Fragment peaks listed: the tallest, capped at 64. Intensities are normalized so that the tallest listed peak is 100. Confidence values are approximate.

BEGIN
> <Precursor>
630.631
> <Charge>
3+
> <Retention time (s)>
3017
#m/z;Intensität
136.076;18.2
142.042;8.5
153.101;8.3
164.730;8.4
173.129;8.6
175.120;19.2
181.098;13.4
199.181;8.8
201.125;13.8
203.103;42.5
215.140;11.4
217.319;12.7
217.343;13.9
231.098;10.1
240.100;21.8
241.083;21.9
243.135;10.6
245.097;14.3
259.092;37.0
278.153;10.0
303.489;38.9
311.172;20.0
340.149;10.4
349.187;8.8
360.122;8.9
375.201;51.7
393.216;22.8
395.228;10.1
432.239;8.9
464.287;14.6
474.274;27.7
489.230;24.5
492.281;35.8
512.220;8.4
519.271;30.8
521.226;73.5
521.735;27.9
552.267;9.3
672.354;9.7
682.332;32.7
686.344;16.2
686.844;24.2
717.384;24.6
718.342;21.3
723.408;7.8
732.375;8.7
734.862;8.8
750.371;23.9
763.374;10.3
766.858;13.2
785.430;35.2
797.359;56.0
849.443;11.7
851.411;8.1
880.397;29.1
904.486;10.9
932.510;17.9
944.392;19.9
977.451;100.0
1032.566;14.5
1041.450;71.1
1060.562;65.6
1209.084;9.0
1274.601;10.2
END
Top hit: EEVPPPTVPM[+15.9949]DYSWAR - 99%
Modified residues: oxidation on M10 | Molecular formula: C85H124N20O27S | Calculated monoisotopic mass: 1888.8666 Da | Matched intensity: 55% | Bond coverage: 12 of 15 | Measured neutral mass: 1888.871 Da | Stretches of unproven order: P6-T7, W14-A15
Ions assigned:
977.451 → y8-CH4SO
521.226 → y8^2
1041.450 → y8
797.359 → y6
259.092 → b2
492.281 → internal-PPPTV
682.332 → y5
519.271 → y4
880.397 → y7-CH4SO
489.230 → y8-CH4SO^2
686.844 → y12-CH4SO^2 M+1
750.371 → b7
393.216 → internal-PPPT
241.083 → b2-H2O
718.342 → y12^2
944.392 → y7
175.120 → y1
136.076 → immonium Y
686.344 → y12-CH4SO^2
766.858 → y13^2
849.443 → b8
340.149 → b3-H2O
395.228 → internal-PPTV
231.098 → a2
552.267 → b5
360.122 → internal-PM[+15.9949]D
432.239 → y3
734.862 → y13-CH4SO^2
512.220 → y8-H2O^2

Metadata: The sample was obtained from Drosophila melanogaster. Recorded for this sample: material: cultured cells; medium: Schneider's Drosophila medium; time: 48 h. Enzymatic digestion was performed using trypsin. Fragmentation: HCD; instrument: Q Exactive HF.